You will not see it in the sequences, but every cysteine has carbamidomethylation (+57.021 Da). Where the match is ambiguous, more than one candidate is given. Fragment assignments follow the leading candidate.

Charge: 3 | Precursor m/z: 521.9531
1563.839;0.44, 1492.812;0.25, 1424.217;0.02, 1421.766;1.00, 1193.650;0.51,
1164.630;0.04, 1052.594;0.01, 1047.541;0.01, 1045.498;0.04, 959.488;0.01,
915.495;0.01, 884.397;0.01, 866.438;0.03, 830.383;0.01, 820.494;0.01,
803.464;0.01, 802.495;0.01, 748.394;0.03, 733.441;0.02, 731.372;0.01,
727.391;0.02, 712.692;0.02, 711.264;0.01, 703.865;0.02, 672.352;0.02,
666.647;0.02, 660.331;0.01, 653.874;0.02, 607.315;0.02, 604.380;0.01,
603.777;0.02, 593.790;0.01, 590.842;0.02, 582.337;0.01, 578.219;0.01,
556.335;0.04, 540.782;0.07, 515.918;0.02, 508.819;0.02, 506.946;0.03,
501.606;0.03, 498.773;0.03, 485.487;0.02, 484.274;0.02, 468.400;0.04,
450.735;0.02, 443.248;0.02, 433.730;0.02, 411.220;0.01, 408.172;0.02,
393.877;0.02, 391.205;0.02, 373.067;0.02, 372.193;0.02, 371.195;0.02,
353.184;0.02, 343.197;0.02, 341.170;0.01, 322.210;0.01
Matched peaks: y6 (672.352), y8 (866.438), y8^2 (433.730), y9^2 (540.782), y10 (1193.650), y11^2 (653.874), y12 (1421.766), y13 (1492.812), b4 (371.195), b5 (484.274), b4-18 (353.184), a4 (343.197), prec (1563.839), internal DIIK[hydroxyisobutyryl] (556.335)
Sequences that fit:
#1 AADIIK[hydroxyisobutyryl]GHPALEDK	90%
Molecular formula: C69H114N18O23 | Calculated mass: 1562.8304 Da | Precursor error: +4.5 ppm | Share of listed intensity explained: 75% | Backbone bonds with an ion: 7 of 13 | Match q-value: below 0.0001

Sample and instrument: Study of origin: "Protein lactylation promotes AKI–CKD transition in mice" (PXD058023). Organism: Mus musculus. Recorded for this sample: material: kidney. Proteins were subjected to digestion with trypsin. MS instrument: timsTOF Pro. The peak lists were processed by MaxQuant, which moves fragments of known charge to their 1+ m/z.